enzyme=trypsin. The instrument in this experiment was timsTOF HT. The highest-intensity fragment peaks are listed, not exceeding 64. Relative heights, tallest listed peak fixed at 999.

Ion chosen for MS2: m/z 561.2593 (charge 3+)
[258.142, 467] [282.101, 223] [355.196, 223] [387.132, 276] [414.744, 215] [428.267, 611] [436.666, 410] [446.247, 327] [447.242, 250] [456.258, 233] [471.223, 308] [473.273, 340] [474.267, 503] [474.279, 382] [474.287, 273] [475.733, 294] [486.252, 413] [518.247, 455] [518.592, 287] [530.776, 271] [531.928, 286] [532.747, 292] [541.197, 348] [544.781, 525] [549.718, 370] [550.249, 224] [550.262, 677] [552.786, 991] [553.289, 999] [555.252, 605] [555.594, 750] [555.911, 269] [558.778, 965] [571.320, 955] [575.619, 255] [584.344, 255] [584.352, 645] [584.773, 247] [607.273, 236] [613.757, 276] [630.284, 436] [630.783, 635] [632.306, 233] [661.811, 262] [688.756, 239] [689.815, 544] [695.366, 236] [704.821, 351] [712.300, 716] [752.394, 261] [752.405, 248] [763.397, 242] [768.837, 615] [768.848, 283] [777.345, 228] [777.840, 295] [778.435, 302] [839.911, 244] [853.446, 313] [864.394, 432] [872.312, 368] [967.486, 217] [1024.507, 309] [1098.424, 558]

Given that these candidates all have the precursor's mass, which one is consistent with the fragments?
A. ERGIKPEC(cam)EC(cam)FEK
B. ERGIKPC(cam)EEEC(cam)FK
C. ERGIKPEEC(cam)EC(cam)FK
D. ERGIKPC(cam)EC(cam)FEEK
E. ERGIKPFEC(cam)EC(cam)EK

Candidate A. The b and y ions that match come to 10 for A, 7 for B, 8 for C, 6 for D and 6 for E.

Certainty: 99%
Ions assigned:
mz,ion
258.142,y2-H2O+
355.196,int KPE
387.132,int PEC(cam)
436.666,y6++
456.258,b4+
518.247,y12+++
541.197,y8-NH3++
549.718,y8++
550.262,b9++
555.252,precursor-H2O+++
555.594,precursor-NH3+++
584.352,b5+
613.757,y9++
630.284,b10++
630.783,b10++ isotope
689.815,y11-H2O++
712.300,y5+
872.312,y6+
1098.424,y8+